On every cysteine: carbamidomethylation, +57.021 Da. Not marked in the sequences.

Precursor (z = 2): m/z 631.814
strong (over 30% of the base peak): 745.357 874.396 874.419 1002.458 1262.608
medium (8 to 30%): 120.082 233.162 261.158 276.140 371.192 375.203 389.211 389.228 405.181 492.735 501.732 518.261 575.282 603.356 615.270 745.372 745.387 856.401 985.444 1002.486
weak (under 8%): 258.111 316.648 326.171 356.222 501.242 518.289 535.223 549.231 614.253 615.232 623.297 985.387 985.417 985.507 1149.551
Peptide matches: {"IFQELPCNGGK": 0.99}
Modified residues: only the fixed ones
Matched intensity: 51%
Species: Fasciola hepatica
Measured neutral mass: 1261.613 Da
Matched peaks: imm F 120.082; a2 233.162; internal QE 258.111; b2 261.158; y6++ 316.648; internal QEL 371.192; y4 375.203; b3 389.211; internal FQE 405.181; y9-H2O++ 492.735; b4-NH3 501.242; y9++ 501.732; b4 518.261; y5 535.223; y10++ 575.282; precursor-NH3++ 623.297; y7 745.372; y8-H2O 856.401; y8 874.419; b8-NH3 985.444; b8 1002.458; y10 1149.551

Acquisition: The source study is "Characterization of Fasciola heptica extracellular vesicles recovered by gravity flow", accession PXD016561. Sample: Fasciola hepatica. Experimental condition: material: extracellular vesicles from excretory-secretory products; time: adult stage, 5 h culture; extract: gravity flow dialysis isolation. Cleavage enzyme: trypsin.